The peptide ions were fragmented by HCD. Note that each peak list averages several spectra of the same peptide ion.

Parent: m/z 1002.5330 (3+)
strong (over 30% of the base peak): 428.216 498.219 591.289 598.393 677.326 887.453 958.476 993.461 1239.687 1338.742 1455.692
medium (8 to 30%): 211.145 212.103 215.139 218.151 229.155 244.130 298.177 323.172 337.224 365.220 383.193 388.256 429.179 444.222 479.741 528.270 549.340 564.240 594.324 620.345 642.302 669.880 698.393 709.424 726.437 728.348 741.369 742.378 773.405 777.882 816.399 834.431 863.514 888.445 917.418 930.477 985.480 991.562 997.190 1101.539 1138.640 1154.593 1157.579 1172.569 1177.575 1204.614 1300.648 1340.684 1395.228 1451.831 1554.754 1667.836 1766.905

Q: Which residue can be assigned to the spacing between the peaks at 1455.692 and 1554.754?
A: The gap comes to 99.062. The residue that fits is valine (V), residue mass 99.068.

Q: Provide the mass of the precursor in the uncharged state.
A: With 1.00728 as the proton mass, (m/z − 1.00728) × 3 = 3004.577 Da.

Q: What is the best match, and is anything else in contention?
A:
1. GRDVYPQAAPVADDVLVTFQHQPIGLAK (0.99)

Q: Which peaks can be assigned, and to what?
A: {"218.15": "y2", "388.26": "y4", "598.39": "y6", "863.51": "y8", "991.56": "y9", "1138.64": "y10", "1239.69": "y11", "620.35": "y11++", "1338.74": "y12", "669.88": "y12++", "1451.83": "y13", "591.29": "b5", "816.40": "b7", "444.22": "b8++", "958.48": "b9", "479.74": "b9++", "528.27": "b10++", "1154.59": "b11", "1455.69": "b14", "728.35": "b14++", "1554.75": "b15", "777.88": "b15++", "1667.84": "b16", "834.43": "b16++", "1766.91": "b17", "1204.61": "b22++", "709.42": "y7-NH3", "930.48": "a9", "211.15": "internal PI", "383.19": "internal PVAD", "498.22": "internal PVADD"}

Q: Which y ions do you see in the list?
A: y2, y4, y6, y8, y9, y10, y11, y12 and y13.

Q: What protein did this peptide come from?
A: Ribosomal RNA small subunit methyltransferase F (rsmF, P76273), residues 427 to 454.

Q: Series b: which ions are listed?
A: b5, b7, b8, b9, b10, b11, b14, b15, b16, b17 and b22.

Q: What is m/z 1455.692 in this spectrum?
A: Identity of m/z 1455.692: b14 - the first 14 residues (GRDVYPQAAPVADD), charge 1+.